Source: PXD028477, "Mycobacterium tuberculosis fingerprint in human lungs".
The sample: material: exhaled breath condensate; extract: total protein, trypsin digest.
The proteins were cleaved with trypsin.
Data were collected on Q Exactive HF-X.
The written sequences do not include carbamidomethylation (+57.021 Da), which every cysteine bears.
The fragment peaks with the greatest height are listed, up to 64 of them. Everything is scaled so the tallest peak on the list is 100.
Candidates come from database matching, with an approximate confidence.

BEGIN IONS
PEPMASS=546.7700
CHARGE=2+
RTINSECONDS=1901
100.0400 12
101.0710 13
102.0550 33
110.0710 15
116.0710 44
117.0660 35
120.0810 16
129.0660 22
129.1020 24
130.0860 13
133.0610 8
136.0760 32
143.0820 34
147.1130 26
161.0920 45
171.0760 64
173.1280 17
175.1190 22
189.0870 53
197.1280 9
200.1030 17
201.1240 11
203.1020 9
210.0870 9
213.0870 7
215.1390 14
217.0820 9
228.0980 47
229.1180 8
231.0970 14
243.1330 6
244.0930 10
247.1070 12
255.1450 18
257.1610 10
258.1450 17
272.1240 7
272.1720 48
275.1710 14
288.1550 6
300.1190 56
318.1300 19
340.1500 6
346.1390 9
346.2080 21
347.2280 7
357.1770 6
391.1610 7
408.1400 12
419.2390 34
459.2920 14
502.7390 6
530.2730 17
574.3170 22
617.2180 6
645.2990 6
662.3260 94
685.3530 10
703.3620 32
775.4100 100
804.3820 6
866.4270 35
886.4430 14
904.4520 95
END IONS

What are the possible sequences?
{"STELDQFPR": "99%"}

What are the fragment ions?
* 101.0710 = imm Q
* 102.0550 = imm E
* 120.0810 = imm F
* 161.0920 = a2
* 171.0760 = b2-H2O
* 175.1190 = y1
* 189.0870 = b2
* 201.1240 = int(LD-CO)
* 203.1020 = int(TE-CO)
* 213.0870 = int(TE-H2O)
* 215.1390 = int(EL-CO)
* 229.1180 = int(LD)
* 231.0970 = int(TE)
* 243.1330 = int(EL)
* 244.0930 = int(DQ)
* 255.1450 = y2-NH3
* 272.1720 = y2
* 300.1190 = b3-H2O
* 318.1300 = b3
* 357.1770 = int(LDQ)
* 391.1610 = int(DQF)
* 419.2390 = y3
* 530.2730 = y4-NH3
* 645.2990 = y5-NH3
* 662.3260 = y5
* 775.4100 = y6
* 886.4430 = y7-H2O
* 904.4520 = y7

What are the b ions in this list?
b2 and b3.

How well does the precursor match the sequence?
m/z (calc) = 546.7696; error = +0.6 ppm.

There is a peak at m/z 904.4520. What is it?
m/z 904.4520 corresponds to y7, i.e. the last 7 residues (ELDQFPR), charge 1+.

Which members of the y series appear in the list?
y1, y2, y3, y5, y6 and y7.